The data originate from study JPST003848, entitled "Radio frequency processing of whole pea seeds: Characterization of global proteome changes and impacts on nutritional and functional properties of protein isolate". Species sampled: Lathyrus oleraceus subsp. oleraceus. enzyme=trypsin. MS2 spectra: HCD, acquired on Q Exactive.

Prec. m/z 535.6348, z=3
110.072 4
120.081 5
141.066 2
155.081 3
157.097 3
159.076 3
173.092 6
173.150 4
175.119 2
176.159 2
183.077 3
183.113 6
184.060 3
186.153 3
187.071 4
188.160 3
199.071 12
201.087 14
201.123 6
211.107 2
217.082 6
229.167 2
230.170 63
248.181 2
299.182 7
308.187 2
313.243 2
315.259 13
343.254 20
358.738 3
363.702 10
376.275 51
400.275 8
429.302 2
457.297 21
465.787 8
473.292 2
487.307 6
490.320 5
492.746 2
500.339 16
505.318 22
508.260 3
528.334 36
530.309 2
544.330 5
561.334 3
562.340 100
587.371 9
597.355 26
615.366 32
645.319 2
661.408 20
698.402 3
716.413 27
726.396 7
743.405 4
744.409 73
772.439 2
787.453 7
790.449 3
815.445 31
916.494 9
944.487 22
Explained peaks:
- AS-H2O internal, 141.066
- VG internal, 157.097
- AS internal, 159.076
- EA-CO internal, 173.092
- EA-H2O internal, 183.077
- GE internal, 187.071
- SE-H2O internal, 199.071
- EA internal, 201.087
- SE internal, 217.082
- whole tag, 230.170
- a(1), 315.259
- b(1), 343.254
- y(1), 376.275
- b(2), 400.275
- a(3), 429.302
- b(3), 457.297
- y(2)-H2O, 487.307
- a(4), 500.339
- y(2), 505.318
- b(4), 528.334
- y(3)-H2O, 544.330
- y(3), 562.340
- a(5), 587.371
- b(5)-H2O, 597.355
- b(5), 615.366
- y(4), 661.408
- a(6), 716.413
- b(6)-H2O, 726.396
- b(6), 744.409
- y(5)-H2O, 772.439
- a(7), 787.453
- y(5), 790.449
- b(7), 815.445
- a(8), 916.494
- b(8), 944.487
Putative IDs: {"[TMT6plex]-IGGASEAEVGEK[TMT6plex]": 0.99}
Molecular formula: C63[13C]8H119N15[15N]2O24; Precursor error: +0.2 ppm; Bonds covered: 11 of 11; Measured neutral mass: 1603.883 Da